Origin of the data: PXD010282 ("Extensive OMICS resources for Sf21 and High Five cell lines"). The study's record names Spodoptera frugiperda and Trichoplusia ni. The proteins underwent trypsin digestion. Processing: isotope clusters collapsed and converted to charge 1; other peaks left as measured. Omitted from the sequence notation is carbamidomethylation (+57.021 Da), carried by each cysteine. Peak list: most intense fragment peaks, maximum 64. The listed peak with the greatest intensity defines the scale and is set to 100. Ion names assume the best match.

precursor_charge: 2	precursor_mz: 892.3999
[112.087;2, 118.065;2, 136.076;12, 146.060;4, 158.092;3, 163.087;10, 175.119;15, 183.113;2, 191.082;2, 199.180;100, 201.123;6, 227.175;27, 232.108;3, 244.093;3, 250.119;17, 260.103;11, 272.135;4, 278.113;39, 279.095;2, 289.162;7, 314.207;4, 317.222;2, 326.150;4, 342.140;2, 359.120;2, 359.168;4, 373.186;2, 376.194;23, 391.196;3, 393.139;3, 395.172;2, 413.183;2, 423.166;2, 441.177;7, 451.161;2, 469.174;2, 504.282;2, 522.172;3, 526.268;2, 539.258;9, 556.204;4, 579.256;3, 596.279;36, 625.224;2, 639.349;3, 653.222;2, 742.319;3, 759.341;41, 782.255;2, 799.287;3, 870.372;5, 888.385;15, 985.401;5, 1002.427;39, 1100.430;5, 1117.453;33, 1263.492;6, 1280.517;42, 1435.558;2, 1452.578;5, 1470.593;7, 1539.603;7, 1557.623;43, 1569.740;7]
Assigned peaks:
a2	199.18
y12	1557.62
y10	1280.52
y6	759.34
y8	1002.43
int(SW[Trp->Kynurenin])	278.11
y5	596.28
y9	1117.45
b2	227.18
y3	376.19
int(SW[Trp->Kynurenin]-CO)	250.12
y1	175.12
y7	888.39
imm Y	136.08
int(SW[Trp->Kynurenin]-H2O)	260.10
y4	539.26
y2	289.16
y12-H2O	1539.60
int(SW[Trp->Kynurenin]Y)	441.18
y11	1470.59
y10-NH3	1263.49
int(IS)	201.12
y11-H2O	1452.58
y8-NH3	985.40
y7-H2O	870.37
y9-NH3	1100.43
y3-NH3	359.17
y2-NH3	272.14
b3	314.21
int(SW[Trp->Kynurenin]YD)	556.20
y5-NH3	579.26
y6-NH3	742.32
int(ISW[Trp->Kynurenin])	391.20
int(NE)	244.09
int(YDN)	393.14
y1-NH3	158.09
int(ISW[Trp->Kynurenin]-H2O)	373.19
int(SW[Trp->Kynurenin]Y-H2O)	423.17
int(W[Trp->Kynurenin]YD)	469.17
int(YD)	279.10
int(DNE)	359.12
b4	504.28
imm R-NH3	112.09
int(IS-H2O)	183.11
Possible peptides:
1) LISW[Trp->Kynurenin]YDNEYGYSNR (confidence 90%)
Molecular formula: C80H110N20O27 | Monoisotopic mass: 1782.7849 Da | Mass error: +0.2 ppm | Explained intensity: 91% | Bonds covered: 12 of 13 | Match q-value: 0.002 | Observed mass: 1782.785 Da | Order not shown by the fragments: none